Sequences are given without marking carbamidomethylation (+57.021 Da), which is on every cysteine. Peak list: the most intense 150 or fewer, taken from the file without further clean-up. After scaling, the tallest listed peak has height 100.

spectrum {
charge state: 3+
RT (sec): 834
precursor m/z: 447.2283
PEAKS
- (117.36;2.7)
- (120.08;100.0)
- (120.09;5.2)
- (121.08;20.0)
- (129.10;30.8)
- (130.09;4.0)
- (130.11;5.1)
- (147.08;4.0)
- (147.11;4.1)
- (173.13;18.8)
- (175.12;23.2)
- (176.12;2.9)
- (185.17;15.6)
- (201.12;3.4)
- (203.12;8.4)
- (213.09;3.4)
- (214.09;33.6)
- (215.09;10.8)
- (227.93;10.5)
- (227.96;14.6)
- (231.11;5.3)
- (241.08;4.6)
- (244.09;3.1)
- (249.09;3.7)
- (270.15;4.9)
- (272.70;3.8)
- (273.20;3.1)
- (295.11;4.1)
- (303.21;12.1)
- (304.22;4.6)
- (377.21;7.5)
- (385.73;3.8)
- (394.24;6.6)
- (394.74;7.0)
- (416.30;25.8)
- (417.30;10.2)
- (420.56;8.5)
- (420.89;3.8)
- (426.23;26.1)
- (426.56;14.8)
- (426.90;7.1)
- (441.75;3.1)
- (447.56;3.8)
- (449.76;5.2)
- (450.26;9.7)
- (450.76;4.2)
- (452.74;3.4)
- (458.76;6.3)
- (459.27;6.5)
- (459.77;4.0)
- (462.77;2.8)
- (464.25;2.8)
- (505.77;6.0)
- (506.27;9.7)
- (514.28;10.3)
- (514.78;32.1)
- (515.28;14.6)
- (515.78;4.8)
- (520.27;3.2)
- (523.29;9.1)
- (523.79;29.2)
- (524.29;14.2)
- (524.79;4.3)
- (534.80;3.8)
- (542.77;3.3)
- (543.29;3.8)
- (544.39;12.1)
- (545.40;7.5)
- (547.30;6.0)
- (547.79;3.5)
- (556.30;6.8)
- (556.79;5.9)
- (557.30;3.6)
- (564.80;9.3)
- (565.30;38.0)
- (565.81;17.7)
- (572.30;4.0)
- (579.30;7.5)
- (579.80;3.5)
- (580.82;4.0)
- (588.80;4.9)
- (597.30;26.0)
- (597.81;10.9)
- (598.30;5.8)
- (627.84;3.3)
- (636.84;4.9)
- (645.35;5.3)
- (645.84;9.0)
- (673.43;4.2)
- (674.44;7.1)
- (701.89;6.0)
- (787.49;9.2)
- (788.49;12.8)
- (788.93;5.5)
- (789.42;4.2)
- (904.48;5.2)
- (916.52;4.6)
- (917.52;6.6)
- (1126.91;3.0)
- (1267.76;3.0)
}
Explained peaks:
- y1, 175.12
- y2, 303.21
- y3, 416.30
- y4, 544.39
- y4(2+), 272.70
- y5, 673.43
- y6(2+), 394.24
- y7, 916.52
- y7(2+), 458.76
- y8(2+), 523.29
- b2, 295.11
- y6-NH3(2+), 385.73
- y7-H2O(2+), 449.76
- y8-H2O(2+), 514.28
- b2-CH4SO, 231.11
- immonium F, 120.08
- immonium F M+1, 121.08
- y1 M+1, 176.12
- y2 M+1, 304.22
- y3 M+1, 417.30
- y7(2+) M+1, 459.27
- y7(2+) M+2, 459.77
- y4 M+1, 545.40
Peptide call: FM(ox)EENEKLKR
Confidence in the match: 0.99
Modifications: oxidation on M2
Formula: C57H94N16O19S
Monoisotopic mass: 1338.6602 Da
Precursor mass error: +2.1 ppm
Matched intensity: 30%
Cleavages seen: 8 of 9
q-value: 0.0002
Residues whose order the peaks leave open: F1-M2

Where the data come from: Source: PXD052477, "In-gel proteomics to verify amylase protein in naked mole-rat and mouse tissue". The study's record names Mus musculus and Heterocephalus glaber. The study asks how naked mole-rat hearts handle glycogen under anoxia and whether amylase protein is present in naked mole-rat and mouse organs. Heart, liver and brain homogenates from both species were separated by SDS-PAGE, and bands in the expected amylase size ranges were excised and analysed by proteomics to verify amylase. Sample conditions: extract: in-gel tryptic digest. enzyme=trypsin. The mass spectrometer used was Orbitrap Exploris 480, with HCD as the fragmentation method.